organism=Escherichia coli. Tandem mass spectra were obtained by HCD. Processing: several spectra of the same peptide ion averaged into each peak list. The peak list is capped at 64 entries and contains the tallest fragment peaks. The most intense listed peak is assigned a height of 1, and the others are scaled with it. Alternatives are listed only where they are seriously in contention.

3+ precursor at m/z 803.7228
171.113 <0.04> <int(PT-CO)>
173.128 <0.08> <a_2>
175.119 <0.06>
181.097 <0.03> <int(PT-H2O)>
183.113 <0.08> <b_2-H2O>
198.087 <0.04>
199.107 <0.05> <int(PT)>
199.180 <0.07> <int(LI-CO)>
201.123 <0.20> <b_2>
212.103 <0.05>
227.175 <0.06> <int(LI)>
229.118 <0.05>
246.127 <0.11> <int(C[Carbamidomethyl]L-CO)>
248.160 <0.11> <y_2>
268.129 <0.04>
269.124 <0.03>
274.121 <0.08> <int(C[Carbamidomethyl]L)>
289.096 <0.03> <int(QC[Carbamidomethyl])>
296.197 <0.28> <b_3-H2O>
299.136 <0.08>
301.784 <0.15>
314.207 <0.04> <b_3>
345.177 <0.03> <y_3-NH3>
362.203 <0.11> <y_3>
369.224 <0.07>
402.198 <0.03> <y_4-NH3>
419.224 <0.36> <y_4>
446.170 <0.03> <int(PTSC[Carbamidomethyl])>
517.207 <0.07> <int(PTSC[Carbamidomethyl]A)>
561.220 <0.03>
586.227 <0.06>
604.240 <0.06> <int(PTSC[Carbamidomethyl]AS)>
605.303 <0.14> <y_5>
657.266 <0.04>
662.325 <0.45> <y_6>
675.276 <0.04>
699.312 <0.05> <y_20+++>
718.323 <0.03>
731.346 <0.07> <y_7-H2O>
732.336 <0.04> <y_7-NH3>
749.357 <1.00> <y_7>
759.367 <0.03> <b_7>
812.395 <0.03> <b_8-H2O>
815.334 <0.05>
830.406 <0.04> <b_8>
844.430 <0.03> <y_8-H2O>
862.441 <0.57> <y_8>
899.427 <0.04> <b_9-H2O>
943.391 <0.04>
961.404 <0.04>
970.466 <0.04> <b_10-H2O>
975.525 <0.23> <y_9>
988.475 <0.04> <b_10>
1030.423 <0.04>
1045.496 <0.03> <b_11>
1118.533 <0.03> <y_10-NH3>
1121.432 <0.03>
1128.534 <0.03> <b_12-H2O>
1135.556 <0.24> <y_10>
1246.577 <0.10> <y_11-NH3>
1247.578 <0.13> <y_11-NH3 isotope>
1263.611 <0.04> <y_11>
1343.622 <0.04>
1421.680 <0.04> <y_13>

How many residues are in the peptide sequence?
The peptide is 23 residues long.

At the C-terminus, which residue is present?
Lysine [K].

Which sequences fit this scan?
ISLPTSC[Carbamidomethyl]ASAGTQC[Carbamidomethyl]LISGWGNTK, 0.99